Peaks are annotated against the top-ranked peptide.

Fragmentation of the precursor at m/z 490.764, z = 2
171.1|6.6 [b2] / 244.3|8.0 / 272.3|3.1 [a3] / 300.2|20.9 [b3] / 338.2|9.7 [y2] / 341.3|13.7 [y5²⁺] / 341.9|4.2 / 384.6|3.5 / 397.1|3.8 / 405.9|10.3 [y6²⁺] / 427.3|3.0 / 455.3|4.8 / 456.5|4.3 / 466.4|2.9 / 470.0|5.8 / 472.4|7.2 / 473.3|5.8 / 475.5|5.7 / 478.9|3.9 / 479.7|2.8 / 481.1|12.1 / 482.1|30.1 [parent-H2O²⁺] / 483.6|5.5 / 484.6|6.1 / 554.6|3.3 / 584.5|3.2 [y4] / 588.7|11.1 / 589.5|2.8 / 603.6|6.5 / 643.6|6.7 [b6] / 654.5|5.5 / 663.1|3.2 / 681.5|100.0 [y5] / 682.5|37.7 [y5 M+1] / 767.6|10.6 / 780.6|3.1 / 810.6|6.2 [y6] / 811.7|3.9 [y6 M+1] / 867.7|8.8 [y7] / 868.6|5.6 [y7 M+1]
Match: LGEPFVYR (confidence 99%)
Modified residues: none
Share of listed intensity explained: 66%
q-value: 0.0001
Measured neutral mass: 979.513 Da
Stretches of unproven order: F5-V6, Y7-R8

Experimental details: The material is from Selaginella moellendorffii. Recorded for this sample: run type: fraction series; material: green tissue; extract: native protein extract, size exclusion chromatography; fraction: SEC fraction 20. Enzyme: trypsin. Recorded on Orbitrap Fusion Lumos. Fragment masses are of low resolution, good to about 0.5 m/z.